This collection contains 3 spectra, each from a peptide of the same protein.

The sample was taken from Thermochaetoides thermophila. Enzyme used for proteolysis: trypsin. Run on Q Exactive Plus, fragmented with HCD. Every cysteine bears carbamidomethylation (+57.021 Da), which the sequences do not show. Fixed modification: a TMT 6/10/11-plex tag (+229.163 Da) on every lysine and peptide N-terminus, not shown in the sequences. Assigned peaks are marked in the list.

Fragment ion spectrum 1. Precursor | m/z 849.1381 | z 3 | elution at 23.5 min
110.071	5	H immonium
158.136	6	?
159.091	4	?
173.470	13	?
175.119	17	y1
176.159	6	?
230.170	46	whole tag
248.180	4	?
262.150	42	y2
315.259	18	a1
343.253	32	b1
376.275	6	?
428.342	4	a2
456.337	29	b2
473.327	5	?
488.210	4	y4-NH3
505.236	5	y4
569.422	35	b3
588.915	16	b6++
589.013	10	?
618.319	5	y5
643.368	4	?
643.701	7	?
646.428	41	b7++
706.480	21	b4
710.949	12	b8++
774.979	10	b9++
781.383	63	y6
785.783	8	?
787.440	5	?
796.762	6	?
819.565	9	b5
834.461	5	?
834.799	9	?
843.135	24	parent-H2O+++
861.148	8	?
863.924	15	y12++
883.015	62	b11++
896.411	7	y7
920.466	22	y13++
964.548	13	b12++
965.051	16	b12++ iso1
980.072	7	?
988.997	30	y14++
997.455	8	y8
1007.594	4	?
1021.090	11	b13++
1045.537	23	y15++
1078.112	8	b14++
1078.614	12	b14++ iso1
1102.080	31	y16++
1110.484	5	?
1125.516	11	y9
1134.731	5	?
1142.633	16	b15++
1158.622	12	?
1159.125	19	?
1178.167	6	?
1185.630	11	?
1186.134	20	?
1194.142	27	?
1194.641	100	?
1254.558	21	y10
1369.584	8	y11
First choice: IILHLKDEQTDYLNESR
Conf.: 99%

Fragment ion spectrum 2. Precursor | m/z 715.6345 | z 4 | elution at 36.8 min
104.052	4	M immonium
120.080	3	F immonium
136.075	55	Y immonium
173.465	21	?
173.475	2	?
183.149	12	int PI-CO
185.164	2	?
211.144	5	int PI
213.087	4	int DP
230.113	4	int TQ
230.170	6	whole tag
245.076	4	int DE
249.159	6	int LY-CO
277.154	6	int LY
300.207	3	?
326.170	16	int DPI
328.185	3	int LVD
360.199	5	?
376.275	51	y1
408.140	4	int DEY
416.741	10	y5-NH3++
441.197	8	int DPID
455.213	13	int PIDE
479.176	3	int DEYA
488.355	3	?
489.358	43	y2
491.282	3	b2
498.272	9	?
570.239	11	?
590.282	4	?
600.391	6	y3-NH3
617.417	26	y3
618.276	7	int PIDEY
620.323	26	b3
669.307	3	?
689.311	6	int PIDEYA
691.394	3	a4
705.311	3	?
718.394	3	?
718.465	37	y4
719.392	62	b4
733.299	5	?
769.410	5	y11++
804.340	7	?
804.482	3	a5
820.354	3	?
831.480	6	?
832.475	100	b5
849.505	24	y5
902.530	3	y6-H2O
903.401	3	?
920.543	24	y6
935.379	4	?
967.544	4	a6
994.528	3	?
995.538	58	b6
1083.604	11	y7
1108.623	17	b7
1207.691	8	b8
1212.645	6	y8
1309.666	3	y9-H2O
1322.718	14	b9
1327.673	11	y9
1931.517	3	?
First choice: NFEVLYLVDPIDEYAMTQLK
Conf.: 99%

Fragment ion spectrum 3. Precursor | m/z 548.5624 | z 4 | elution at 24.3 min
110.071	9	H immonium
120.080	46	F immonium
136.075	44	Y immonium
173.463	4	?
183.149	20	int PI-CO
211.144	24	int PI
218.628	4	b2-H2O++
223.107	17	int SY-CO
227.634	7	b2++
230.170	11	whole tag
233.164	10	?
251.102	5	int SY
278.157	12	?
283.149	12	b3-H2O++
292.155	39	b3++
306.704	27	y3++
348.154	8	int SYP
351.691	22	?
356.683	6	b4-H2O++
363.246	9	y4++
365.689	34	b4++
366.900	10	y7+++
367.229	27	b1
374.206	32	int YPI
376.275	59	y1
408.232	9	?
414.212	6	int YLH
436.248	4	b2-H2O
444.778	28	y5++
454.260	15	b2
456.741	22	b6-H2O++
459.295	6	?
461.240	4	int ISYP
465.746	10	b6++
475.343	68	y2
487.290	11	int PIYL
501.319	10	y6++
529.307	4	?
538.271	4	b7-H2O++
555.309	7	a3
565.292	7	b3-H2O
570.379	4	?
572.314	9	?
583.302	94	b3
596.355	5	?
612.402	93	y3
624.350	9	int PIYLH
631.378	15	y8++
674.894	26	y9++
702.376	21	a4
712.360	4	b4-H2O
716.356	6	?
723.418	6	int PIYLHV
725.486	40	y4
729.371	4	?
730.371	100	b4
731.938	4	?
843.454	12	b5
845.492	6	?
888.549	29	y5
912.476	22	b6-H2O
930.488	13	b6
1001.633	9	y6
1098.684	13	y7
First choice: HSEFISYPIYLHVK
Conf.: 99%

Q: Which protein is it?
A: Heat shock protein hsp90-like protein (CTHT_0068330, G0SH15, Chaetomium thermophilum).

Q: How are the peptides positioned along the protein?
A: IILHLKDEQTDYLNESR (174-190), HSEFISYPIYLHVK (198-211), NFEVLYLVDPIDEYAMTQLK (496-515).

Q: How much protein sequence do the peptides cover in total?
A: 51 of 709 residues; coverage 7%.